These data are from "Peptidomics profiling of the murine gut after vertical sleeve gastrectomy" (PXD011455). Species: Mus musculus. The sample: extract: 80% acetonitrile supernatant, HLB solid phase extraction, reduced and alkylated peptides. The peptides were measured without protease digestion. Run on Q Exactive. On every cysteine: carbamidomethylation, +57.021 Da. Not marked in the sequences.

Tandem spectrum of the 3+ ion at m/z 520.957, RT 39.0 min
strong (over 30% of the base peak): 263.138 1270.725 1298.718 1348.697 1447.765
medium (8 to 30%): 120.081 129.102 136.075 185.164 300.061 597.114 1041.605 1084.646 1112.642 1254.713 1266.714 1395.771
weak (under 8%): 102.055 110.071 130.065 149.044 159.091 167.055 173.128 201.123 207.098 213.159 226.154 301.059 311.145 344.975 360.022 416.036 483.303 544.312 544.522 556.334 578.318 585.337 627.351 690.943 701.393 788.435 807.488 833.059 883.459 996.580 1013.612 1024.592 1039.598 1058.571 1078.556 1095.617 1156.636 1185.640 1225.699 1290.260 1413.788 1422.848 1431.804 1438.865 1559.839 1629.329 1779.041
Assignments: 263.138: y2 | 1078.556: y9 | 1348.697: y12 | 1447.765: y13 | 213.159: b2 | 483.303: b5 | 807.488: b8 | 1041.605: b10 | 1112.642: b11 | 1298.718: b12 | 1395.771: b13 | 1095.617: b11-NH3 | 185.164: a2 | 1013.612: a10 | 1084.646: a11 | 1270.725: a12 | 110.071: H immonium | 120.081: F immonium | 159.091: W immonium
Proposed peptide: IVGGRPARPHAWPF (confident)
Modifications: none; Molecular formula: C74H109N23O15; Intensity explained: 69%; Cleavages seen: 8 of 13; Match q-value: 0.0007; Order not fixed by the main ion series: G3-R5, P6-R8, P9-H10